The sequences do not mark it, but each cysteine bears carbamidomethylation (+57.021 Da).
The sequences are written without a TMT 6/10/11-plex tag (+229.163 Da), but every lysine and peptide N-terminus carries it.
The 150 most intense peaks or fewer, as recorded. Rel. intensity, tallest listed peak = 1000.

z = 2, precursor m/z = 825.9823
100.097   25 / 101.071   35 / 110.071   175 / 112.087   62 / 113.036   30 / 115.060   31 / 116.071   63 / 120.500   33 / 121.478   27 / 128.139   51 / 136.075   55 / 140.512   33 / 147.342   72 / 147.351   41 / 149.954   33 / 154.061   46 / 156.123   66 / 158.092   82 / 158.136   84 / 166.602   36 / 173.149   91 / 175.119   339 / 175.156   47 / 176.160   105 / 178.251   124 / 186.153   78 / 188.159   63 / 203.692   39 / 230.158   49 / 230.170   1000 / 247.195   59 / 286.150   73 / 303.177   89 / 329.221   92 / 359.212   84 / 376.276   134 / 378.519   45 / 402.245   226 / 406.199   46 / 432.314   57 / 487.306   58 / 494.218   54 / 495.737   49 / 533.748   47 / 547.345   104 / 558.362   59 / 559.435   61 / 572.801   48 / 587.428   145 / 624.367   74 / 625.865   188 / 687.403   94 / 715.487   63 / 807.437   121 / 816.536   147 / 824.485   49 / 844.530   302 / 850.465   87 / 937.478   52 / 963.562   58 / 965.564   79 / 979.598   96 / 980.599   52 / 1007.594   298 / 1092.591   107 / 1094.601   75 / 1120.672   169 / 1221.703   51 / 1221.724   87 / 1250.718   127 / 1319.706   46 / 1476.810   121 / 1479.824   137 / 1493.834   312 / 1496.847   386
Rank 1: KQEYLEVQR, 99%
Mods: only the fixed ones
Formula: C68[13C]8H125N17[15N]2O21
Calculated monoisotopic mass: 1649.9507 Da
Mass error: -0.4 ppm
Explained intensity: 44%
Backbone bonds with an ion: 8 of 8
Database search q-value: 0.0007
From protein: Hepatocyte growth factor-regulated tyrosine kinase substrate (HGS, O14964)
Protein positions: 521-529
Taxon: Homo sapiens
Precursor neutral mass: 1649.950 Da
Labelled peaks:
- y1, 175.119
- y2, 303.177
- y3, 402.245
- y6, 807.437
- b1, 587.428
- b2, 715.487
- b3, 844.530
- b4, 1007.594
- b5, 1120.672
- y1-NH3, 158.092
- y2-NH3, 286.150
- a1, 559.435
- a3, 816.536
- a4, 979.598
- int(EYL), 406.199
- imm Q, 101.071
- imm R-NH3, 112.087
- imm Y, 136.075
- cleaved tag, 230.170
- tag reporter, 128.139
- a4 isotope, 980.599

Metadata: This one is from Homo sapiens. Protein digestion was performed with trypsin. Mass spectrometer used: Q Exactive.